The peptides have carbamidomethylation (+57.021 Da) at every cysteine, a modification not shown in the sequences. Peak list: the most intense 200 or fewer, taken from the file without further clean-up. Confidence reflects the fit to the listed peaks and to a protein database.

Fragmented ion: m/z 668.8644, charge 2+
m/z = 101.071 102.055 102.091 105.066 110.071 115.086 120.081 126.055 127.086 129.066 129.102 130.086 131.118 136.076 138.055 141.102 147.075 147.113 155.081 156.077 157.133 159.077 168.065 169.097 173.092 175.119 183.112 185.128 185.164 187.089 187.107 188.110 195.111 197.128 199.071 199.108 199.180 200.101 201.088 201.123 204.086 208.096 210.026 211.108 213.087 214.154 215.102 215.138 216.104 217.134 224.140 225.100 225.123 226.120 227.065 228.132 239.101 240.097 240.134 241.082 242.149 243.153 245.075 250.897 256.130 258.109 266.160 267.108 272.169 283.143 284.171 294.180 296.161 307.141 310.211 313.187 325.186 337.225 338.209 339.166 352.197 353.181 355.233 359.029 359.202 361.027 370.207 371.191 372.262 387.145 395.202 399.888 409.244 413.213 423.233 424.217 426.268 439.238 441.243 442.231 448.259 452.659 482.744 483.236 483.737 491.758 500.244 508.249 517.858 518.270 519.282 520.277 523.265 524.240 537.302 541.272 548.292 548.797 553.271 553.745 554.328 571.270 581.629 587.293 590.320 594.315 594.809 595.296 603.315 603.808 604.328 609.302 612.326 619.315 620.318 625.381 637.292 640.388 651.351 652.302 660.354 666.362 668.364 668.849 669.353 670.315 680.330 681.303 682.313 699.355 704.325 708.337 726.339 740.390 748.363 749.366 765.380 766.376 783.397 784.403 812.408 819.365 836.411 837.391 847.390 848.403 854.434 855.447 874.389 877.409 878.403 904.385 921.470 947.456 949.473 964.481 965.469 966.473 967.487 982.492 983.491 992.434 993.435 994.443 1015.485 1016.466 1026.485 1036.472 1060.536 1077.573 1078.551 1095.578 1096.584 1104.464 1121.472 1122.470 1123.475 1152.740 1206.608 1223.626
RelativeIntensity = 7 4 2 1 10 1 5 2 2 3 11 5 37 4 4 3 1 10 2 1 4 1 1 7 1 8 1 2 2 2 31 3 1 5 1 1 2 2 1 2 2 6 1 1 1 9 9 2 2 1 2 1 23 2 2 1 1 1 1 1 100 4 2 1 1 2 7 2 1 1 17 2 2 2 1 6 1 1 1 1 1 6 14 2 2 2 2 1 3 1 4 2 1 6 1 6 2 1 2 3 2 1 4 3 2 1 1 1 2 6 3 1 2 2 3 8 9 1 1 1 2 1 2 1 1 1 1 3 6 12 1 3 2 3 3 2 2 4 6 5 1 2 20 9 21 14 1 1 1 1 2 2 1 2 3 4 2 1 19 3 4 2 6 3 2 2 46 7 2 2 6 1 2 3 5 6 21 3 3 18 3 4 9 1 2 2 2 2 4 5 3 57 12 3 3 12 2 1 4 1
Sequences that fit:
- LQLQALEQEHK - near certain, 99%
Molecular formula: C58H97N17O19
Calculated mass: 1335.7147 Da
Error: -0.3 ppm
Matched intensity: 56%
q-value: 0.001
Precursor neutral mass: 1335.714 Da
Peaks accounted for:
147.113  y1
284.171  y2
413.213  y3
541.272  y4
783.397  y6
854.434  y7
982.492  y8
1095.578  y9
548.292  y9^2+
1223.626  y10
612.326  y10^2+
242.149  b2
355.233  b3
554.328  b5
129.102  y1-18
130.086  y1-17
266.160  y2-18
395.202  y3-18
523.265  y4-18
524.240  y4-17
652.302  y5-18
765.380  y6-18
964.481  y8-18
965.469  y8-17
482.744  y8-18^2+
483.236  y8-17^2+
1077.573  y9-18
1078.551  y9-17
1206.608  y10-17
603.315  y10-18^2+
603.808  y10-17^2+
224.140  b2-18
225.123  b2-17
337.225  b3-18
338.209  b3-17
537.302  b5-17
587.293  b10-17^2+
214.154  a2
660.354  prec-17^2+
157.133  internal AL-28
185.128  internal AL
200.101  internal QA
240.097  internal EQ-18
258.109  internal EQ
267.108  internal EH
313.187  internal LQA
353.181  internal LEQ-18
370.207  internal QLQ
371.191  internal LEQ
387.145  internal EQE
426.268  internal LQAL
441.243  internal QLQA
442.231  internal QALE
101.071  Imm-Q
102.055  Imm-E
110.071  Imm-H
243.153  b2 isotope
483.737  y8-17^2+ isotope
548.797  y9^2+ isotope
766.376  y6-18 isotope
784.403  y6 isotope
855.447  y7 isotope
966.473  y8-17 isotope
967.487  y8-17 2nd isotope
983.491  y8 isotope
1096.584  y9 isotope

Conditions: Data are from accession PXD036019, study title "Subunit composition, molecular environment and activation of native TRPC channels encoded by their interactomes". Organisms in this study: Mus musculus and Rattus norvegicus. Sample conditions: material: brain plasma membrane-enriched fraction; genotype: TRPC1 knockout; treatment: affinity purification with anti-TRPC1 antibodies (1A+1B); extract: solubilised in ComplexioLyte CL-91. Digest: trypsin.